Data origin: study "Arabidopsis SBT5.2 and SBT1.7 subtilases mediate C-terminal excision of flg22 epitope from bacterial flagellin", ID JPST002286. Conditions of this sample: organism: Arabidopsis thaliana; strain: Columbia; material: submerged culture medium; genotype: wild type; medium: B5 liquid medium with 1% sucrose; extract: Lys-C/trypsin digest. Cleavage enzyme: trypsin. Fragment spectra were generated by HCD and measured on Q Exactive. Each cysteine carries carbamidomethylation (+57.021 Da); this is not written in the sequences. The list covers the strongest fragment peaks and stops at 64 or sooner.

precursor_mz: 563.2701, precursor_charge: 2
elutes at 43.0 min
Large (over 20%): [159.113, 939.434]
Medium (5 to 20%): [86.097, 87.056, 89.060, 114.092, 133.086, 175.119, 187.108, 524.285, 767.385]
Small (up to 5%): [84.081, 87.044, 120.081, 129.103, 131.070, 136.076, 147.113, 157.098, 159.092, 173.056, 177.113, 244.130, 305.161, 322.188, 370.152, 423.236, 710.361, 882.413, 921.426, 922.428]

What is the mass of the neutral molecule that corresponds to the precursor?
1124.526 Da, which is the difference m/z − 1.00728 multiplied by 2.

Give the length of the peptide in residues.
Number of residues: 10.

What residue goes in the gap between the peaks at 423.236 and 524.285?
Peak-to-peak difference 101.049; matches threonine (T), residue mass 101.048.

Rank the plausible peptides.
SVGDGWTTFR
P(correct): 99%

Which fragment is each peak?
175.119 [y1]; 322.188 [y2]; 423.236 [y3]; 524.285 [y4]; 710.361 [y5]; 767.385 [y6]; 882.413 [y7]; 939.434 [y8]; 187.108 [b2]; 244.130 [b3]; 305.161 [y2-NH3]; 921.426 [y8-H2O]; 159.113 [a2]; 129.103 [VG-CO internal]; 157.098 [VG internal]; 173.056 [GD internal]; 120.081 [imm(F)]; 159.092 [imm(W)]

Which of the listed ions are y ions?
y1, y2, y3, y4, y5, y6, y7 and y8.